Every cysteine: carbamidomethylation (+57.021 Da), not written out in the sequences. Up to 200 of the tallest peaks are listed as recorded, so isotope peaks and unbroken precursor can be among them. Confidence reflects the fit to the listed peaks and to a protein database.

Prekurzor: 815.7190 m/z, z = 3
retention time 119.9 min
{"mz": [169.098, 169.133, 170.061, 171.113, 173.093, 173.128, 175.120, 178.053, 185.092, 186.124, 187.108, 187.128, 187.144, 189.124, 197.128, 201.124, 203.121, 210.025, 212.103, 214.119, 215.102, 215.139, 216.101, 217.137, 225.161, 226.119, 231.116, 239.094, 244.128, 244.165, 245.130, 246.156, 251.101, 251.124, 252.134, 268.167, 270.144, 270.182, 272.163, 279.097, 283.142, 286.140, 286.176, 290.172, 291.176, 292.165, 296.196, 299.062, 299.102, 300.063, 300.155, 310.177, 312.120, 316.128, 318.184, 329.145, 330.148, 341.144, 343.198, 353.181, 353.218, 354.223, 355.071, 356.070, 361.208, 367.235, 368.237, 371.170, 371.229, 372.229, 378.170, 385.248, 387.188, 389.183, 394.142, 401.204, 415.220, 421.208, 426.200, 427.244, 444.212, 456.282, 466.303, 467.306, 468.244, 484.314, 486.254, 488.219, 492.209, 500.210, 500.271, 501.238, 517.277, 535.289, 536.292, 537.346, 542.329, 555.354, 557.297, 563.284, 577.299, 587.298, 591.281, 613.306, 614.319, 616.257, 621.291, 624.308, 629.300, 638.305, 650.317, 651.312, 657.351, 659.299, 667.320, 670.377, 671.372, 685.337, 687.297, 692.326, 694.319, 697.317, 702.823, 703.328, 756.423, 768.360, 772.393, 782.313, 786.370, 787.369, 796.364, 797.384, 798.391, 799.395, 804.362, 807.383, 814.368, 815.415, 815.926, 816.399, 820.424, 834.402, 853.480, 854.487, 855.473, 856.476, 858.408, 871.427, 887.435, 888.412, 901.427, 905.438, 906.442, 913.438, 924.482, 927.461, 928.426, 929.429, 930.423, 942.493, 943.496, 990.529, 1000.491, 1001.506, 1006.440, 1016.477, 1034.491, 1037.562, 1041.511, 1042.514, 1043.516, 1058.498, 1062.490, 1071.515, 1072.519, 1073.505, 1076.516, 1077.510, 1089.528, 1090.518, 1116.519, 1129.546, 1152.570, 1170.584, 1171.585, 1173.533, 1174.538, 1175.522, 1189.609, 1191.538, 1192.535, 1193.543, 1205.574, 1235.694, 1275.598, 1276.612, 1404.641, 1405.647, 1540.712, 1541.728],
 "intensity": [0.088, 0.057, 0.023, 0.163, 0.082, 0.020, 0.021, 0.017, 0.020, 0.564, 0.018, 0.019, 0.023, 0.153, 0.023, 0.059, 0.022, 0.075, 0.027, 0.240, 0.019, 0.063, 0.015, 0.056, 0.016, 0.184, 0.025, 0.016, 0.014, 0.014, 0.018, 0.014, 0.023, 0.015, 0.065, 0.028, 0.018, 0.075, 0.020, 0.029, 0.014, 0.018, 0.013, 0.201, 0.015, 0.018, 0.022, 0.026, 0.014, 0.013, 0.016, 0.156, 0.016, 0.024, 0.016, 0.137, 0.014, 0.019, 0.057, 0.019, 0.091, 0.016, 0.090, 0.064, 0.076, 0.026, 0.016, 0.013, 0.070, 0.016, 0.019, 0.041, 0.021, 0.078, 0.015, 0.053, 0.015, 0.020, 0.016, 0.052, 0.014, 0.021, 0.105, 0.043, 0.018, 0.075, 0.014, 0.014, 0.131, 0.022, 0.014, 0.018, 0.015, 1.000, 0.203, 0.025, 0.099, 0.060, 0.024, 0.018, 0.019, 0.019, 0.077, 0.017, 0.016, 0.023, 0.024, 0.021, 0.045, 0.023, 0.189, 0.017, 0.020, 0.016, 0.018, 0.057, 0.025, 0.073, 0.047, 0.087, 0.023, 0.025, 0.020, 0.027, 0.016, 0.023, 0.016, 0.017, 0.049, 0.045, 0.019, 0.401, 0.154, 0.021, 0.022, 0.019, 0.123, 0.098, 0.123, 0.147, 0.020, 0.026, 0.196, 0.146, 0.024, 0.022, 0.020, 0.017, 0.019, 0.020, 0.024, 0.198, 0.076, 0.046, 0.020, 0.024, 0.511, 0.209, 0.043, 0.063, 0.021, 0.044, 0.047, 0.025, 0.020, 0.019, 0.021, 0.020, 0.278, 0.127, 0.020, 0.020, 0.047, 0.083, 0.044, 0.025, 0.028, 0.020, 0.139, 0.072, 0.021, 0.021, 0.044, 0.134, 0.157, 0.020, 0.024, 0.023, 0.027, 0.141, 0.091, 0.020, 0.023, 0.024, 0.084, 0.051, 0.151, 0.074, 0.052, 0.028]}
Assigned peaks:
310.177: y(2)
535.289: y(4)
650.317: y(5)
797.384: y(6)
928.426: y(7)
1041.511: y(8)
1540.712: y(12)
1116.519: y(18)(2+)
214.119: b(2)
329.145: b(3)
492.209: b(4)
591.281: b(5)
834.402: b(7)
905.438: b(8)
1089.528: b(10)
1275.598: b(11)
638.305: b(11)(2+)
1404.641: b(12)
702.823: b(12)(2+)
292.165: y(2)-18
421.208: y(3)-17
517.277: y(4)-18
312.120: b(3)-17
887.435: b(8)-18
888.412: b(8)-17
444.212: b(8)-18(2+)
1071.515: b(10)-18
629.300: b(11)-18(2+)
694.319: b(12)-17(2+)
186.124: a(2)
563.284: a(5)
169.098: internal-AP
185.092: internal-PS
187.108: internal-VD-28
215.102: internal-VD
217.137: internal-IM-28
226.119: internal-PQ
244.128: internal-KD
245.130: internal-IM
251.101: internal-DY-28
279.097: internal-DY
316.128: internal-WE
341.144: internal-DPQ
343.198: internal-VKD
371.170: internal-PSW
389.183: internal-PQY
394.142: internal-MFD
488.219: internal-FDPQ
187.128: a(2) 13C
330.148: b(3) 13C
536.292: y(4) 13C
703.328: b(12)(2+) 13C
798.391: y(6) 13C
799.395: y(6) 13C2
906.442: b(8) 13C
929.429: y(7) 13C
1042.514: y(8) 13C
1043.516: y(8) 13C2
1072.519: b(10)-18 13C
1276.612: b(11) 13C
1405.647: b(12) 13C
Proposed sequence: NVDYVKDAPSWEIMFDPQYK
Estimated confidence: confident
Next best: -
Molecular formula: C113H161N25O34S | Monoisotopic mass: 2444.1358 Da | Matched intensity: 52% | Bonds covered: 14 of 19 | Precursor neutral mass: 2444.135 Da | Order not shown by the fragments: N1-V2, K6-D7, P9-S10, P17-Q18, Y19-K20

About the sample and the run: The protein sample was treated with trypsin for digestion. MS instrument: Q Exactive.